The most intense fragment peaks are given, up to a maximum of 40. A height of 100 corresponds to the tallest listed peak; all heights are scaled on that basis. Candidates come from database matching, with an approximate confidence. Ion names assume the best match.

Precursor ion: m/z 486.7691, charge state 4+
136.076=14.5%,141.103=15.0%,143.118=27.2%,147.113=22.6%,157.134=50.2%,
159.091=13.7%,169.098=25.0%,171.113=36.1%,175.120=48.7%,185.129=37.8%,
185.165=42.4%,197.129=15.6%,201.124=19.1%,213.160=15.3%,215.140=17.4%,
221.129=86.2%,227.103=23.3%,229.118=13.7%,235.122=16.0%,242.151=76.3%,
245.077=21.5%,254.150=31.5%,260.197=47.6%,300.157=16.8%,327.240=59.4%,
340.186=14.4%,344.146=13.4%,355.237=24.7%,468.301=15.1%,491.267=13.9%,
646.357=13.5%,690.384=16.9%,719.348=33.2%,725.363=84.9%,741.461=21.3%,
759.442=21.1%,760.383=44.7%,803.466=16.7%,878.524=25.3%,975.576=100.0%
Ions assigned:
m/z 147.113: y1
m/z 260.197: y2
m/z 741.461: y6
m/z 878.524: y7
m/z 975.576: y8
m/z 185.129: b2
m/z 300.157: b3
m/z 157.134: a2
m/z 242.151: internal VAA
m/z 344.146: internal DEV
Possible peptides:
#1 ALDEVAAALDPHLDRPLK (confidence 90%)
PTMs: none; Chemical formula: C86H142N24O27; Calculated monoisotopic mass: 1943.0476 Da; Error: -0.2 ppm; Matched intensity: 33%; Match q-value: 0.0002; From protein: Erythronolide synthase, modules 1 and 2 (eryA4, A0ABY3YT70); Location: 2339-2356; Measured neutral mass: 1943.047 Da; Order not fixed by the main ion series: A1-L2, E4-D10, L13-P16

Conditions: Source organism: Streptomyces rimosus subsp. rimosus. Conditions of this sample: material: cells. Digestion was done with trypsin. Spectrometer: Q Exactive HF. Note that fragments of known charge are reported as if singly charged.